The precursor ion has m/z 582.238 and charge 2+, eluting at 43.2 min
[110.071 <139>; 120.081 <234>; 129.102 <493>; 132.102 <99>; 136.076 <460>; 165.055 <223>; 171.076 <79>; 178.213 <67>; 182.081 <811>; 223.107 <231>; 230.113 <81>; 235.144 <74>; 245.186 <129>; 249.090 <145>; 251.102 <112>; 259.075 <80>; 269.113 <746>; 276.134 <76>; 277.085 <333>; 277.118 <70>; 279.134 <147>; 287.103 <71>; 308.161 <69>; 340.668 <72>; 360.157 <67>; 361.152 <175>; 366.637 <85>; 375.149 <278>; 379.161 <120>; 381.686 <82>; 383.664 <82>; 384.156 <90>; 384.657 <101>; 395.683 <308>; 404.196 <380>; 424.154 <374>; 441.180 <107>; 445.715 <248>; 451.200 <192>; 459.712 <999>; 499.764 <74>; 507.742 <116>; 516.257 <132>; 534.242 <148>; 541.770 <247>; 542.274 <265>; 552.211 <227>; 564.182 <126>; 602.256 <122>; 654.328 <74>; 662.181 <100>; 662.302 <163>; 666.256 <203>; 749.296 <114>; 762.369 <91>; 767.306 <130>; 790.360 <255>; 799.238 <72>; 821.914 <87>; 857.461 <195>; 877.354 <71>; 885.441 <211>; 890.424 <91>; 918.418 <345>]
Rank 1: M(+15.99)EFQNTQSY [secure, 99%]
Modifications: oxidation on M1; Formula: C49H70N12O19S; Share of listed intensity explained: 35%; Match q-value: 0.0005
Ion assignments: 120.081: immonium F, 136.076: immonium Y, 182.081: y1, 249.090: a2, 251.102: y2-H2O, 259.075: b2-H2O, 269.113: y2, 277.085: b2, 360.157: b3-CH4SO, 379.161: y3-H2O, 424.154: b3, 552.211: b4, 602.256: b5-CH4SO, 666.256: b5, 749.296: b6-H2O, 767.306: b6, 877.354: b7-H2O

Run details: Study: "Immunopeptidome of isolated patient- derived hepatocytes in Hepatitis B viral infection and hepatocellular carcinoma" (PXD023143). Species sampled: Homo sapiens. Recorded for this sample: extract: HLA-I bound peptides (immunoprecipitation). Protease treatment was omitted before the peptides were measured. Acquired on Orbitrap Fusion Lumos with HCD.